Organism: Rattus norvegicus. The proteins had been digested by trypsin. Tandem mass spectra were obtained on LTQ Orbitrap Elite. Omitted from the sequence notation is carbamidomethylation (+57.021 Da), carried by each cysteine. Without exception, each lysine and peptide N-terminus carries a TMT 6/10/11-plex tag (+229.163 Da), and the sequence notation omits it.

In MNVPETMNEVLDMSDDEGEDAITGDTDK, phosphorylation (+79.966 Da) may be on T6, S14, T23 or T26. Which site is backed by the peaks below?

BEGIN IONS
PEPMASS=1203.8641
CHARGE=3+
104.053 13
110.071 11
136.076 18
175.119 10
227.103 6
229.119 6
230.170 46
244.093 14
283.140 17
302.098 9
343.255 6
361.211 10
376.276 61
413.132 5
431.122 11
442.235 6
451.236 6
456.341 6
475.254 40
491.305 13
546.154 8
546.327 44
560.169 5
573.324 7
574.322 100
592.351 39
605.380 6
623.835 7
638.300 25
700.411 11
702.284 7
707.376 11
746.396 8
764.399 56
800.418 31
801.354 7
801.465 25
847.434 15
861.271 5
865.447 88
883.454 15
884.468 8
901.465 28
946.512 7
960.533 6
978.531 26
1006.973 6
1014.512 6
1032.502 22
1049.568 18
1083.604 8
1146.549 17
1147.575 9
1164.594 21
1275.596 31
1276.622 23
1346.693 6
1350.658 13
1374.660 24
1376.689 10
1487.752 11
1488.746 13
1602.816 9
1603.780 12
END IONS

Assigned site S14: MNVPETMNEVLDMS[+79.9663]DDEGEDAITGDTDK. Evidence: b6 at 901.465, b9 at 1275.596 and b10 at 1374.660. Fits S14. Does not fit T6. Supporting ion data: y6 at 865.447, y7 at 978.531 and y9 at 1164.594. Fit: S14, not T23. When tested against y3 at 592.351, y5 at 764.399 and y6 at 865.447, the placement at S14 holds and the placement at T26 does not.

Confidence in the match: high, 99%
Annotation: 104.053 -> imm M | 227.103 -> int PE | 229.119 -> int EV | 230.170 -> tag ion | 244.093 -> int NE | 302.098 -> int DEG | 361.211 -> b1 | 376.276 -> y1 | 475.254 -> b2 | 491.305 -> y2 | 546.327 -> a3 | 574.322 -> b3 | 592.351 -> y3 | 707.376 -> y4 | 764.399 -> y5 | 800.418 -> b5 | 847.434 -> y6-H2O | 865.447 -> y6 | 883.454 -> b6-H2O | 901.465 -> b6 | 978.531 -> y7 | 1032.502 -> b7 | 1049.568 -> y8 | 1146.549 -> b8 | 1147.575 -> y9-NH3 | 1164.594 -> y9 | 1275.596 -> b9 | 1276.622 -> y10-NH3 | 1350.658 -> y11 | 1374.660 -> b10 | 1487.752 -> b11 | 1488.746 -> b11 13C